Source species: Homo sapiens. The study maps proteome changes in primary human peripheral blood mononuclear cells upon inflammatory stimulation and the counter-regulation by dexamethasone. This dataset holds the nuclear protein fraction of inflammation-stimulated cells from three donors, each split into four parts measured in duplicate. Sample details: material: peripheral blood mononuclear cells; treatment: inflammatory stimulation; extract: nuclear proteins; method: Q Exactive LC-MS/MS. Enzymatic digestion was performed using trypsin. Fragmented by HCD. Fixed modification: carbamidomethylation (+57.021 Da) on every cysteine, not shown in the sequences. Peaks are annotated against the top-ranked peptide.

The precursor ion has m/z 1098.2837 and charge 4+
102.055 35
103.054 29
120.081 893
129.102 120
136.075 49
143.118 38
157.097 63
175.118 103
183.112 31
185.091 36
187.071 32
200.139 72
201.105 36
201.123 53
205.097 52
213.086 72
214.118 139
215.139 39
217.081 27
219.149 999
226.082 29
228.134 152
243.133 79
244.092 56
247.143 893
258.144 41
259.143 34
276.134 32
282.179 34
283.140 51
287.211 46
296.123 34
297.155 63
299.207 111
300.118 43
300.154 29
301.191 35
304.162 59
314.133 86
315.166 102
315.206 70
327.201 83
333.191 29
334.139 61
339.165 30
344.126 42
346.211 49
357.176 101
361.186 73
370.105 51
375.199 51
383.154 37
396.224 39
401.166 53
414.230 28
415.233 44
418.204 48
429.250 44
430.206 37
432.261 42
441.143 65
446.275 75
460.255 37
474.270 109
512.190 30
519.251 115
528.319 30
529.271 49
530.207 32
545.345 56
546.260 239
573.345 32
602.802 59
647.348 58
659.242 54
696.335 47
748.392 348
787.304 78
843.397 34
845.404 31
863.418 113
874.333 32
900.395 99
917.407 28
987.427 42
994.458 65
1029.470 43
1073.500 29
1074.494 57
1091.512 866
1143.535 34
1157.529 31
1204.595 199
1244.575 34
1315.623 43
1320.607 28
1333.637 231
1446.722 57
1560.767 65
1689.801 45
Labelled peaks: 102.06 imm E | 120.08 imm F | 129.10 internal VG-CO | 136.08 imm Y | 157.10 internal VG | 175.12 y1 | 183.11 internal LS-H2O | 185.09 internal SP | 187.07 internal GE | 200.14 internal NI-CO | 201.12 internal LS | 205.10 internal FG | 213.09 internal PD | 214.12 internal VGG | 215.14 internal EI-CO | 217.08 internal DT | 219.15 a2 | 226.08 internal EN-H2O | 228.13 internal NI | 243.13 internal EI | 244.09 internal EN | 247.14 b2 | 258.14 internal KE | 276.13 internal FGA | 296.12 internal PDT-H2O | 300.12 internal SPD | 300.15 internal GEI | 304.16 y2 | 314.13 internal PDT | 315.17 internal GGLS | 327.20 internal VGGL | 334.14 internal FGE | 339.17 internal IEN-H2O | 344.13 internal PMD | 346.21 b3 | 357.18 internal IEN | 361.19 internal FVGG | 401.17 internal SPDT | 418.20 y3 | 432.26 a5 | 460.26 b5 | 519.25 y4 | 530.21 internal PDTSE | 546.26 y9++ | 602.80 y10++ | 647.35 y5 | 748.39 y6 | 845.40 y14++ | 863.42 y7 | 994.46 y8 | 1073.50 y9-H2O | 1074.49 y9-NH3 | 1091.51 y9 | 1204.60 y10 | 1315.62 y11-H2O | 1333.64 y11 | 1446.72 y12 | 1560.77 y13 | 1689.80 y14
Hits:
  VFVGGLSPDTSEEQIKEYFGAFGEIENIELPMDTKTNER (fairly high)
Modifications: none; Molecular formula: C194H297N47O67S; Precursor mass error: +1.3 ppm; Source protein: Heterogeneous nuclear ribonucleoprotein D-like (HNRNPDL, O14979); Species: Homo sapiens; Observed mass: 4389.106 Da; Order not shown by the fragments: V1-F2, L6-I25